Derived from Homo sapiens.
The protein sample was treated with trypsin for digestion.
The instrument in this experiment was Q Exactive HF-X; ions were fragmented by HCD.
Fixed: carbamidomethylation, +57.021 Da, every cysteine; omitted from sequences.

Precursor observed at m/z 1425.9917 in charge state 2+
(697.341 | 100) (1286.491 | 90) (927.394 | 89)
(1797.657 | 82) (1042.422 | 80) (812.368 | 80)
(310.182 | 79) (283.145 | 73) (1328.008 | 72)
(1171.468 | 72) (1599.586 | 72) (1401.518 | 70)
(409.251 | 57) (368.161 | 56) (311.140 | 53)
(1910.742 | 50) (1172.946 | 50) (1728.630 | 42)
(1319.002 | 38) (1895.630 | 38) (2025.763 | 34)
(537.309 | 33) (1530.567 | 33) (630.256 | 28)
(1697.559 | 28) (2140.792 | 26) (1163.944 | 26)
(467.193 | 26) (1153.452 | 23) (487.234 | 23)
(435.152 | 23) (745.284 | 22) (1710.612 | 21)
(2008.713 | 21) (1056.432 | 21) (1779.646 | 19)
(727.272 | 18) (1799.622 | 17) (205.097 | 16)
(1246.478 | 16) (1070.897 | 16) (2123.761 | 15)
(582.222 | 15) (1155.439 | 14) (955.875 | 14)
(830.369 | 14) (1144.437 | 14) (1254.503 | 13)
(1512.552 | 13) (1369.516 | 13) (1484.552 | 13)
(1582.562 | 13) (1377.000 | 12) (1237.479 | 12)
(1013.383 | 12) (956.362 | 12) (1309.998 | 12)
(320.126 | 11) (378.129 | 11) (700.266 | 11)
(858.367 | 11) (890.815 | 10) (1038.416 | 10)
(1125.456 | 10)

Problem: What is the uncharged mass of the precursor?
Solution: With 1.00728 as the proton mass, (m/z − 1.00728) × 2 = 2849.969 Da.

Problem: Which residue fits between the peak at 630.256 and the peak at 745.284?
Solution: Spacing 115.028 -> aspartate (D), residue mass 115.027.

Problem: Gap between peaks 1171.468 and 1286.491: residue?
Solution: Observed 115.023, residue mass 115.027, matched to aspartate (D).

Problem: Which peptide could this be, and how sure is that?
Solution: YFGFDDLS[+79.9663]ES[+79.9663]EDDEDDDCQVER[+6.0201], probability 0.99

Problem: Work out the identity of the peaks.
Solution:
310.182  y2+
409.251  y3+
537.309  y4+
697.341  y5+
812.368  y6+
927.394  y7+
1042.422  y8+
1171.468  y9+
1286.491  y10+
1401.518  y11+
1530.567  y12+
1697.559  y13+
311.140  b2+
368.161  b3+
630.256  b5+
745.284  b6+
858.367  b7+
1153.452  y9-H2O+
1512.552  y12-H2O+
1599.586  y13-H3PO4+
1728.630  y14-H3PO4+
1895.630  y15-H3PO4+
2008.713  y16-H3PO4+
727.272  b6-H2O+
1056.432  b9-H3PO4+
283.145  a2+
830.369  a7+
1377.000  precursor-H3PO4++
205.097  int(FG)
320.126  int(GFD)
378.129  int(FDD)
435.152  int(GFDD)
467.193  int(FGFD)

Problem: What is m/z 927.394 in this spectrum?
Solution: The ion y7+ accounts for m/z 927.394: the last 7 residues (DDCQVER), charge 1+.

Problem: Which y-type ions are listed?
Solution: y2, y3, y4, y5, y6, y7, y8, y9, y10, y11, y12 and y13.

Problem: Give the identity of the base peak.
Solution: m/z 697.341 is due to y5+, that is, the last 5 residues (CQVER), charge 1+.